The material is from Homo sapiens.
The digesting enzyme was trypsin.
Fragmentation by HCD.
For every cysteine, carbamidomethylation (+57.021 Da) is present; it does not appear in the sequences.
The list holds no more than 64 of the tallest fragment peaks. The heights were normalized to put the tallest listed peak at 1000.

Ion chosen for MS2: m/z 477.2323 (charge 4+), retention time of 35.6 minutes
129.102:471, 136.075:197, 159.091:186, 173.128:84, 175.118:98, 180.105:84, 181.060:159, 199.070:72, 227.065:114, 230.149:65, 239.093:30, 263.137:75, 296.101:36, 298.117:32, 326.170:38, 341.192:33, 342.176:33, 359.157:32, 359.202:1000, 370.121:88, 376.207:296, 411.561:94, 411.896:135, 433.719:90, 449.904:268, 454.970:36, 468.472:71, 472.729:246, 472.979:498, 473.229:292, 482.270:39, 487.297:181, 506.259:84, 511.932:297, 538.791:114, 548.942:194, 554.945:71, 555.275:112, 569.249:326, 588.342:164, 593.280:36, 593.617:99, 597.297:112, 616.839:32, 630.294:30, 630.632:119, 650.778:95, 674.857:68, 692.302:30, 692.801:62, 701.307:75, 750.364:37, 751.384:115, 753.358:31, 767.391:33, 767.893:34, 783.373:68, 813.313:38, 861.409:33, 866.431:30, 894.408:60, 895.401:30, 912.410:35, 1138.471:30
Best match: QDEWDRPLDYTKPSR
P(correct): 99%
Modified residues: none; Elemental formula: C83H124N24O28; Neutral mass: 1904.900 Da; Residues whose order the peaks leave open: P7-L8, P13-S14
Ion assignments: {"359.202": "y3", "472.979": "p-17^4+", "569.249": "b9-18^2+", "511.932": "y12^3+", "376.207": "y6^2+", "473.229": "p-17^4+ iso1", "449.904": "y11^3+", "472.729": "p-18^4+", "136.075": "imm Y", "159.091": "imm W", "487.297": "y4", "588.342": "y5", "411.896": "y10^3+ iso1", "538.791": "y9^2+", "227.065": "b2-17", "555.275": "y13^3+ iso1", "175.118": "y1", "650.778": "b10-18^2+", "411.561": "y10^3+", "433.719": "y7^2+", "180.105": "y3^2+", "701.307": "b11-18^2+", "554.945": "y13^3+", "230.149": "internal-TK", "482.270": "internal-DRPL", "813.313": "b6-17", "326.170": "internal-PLD", "593.280": "y14^3+", "767.893": "y12^2+ iso1", "341.192": "y3-18", "767.391": "y12^2+", "342.176": "y3-17", "616.839": "y10^2+", "866.431": "y7", "1138.471": "b9-17"}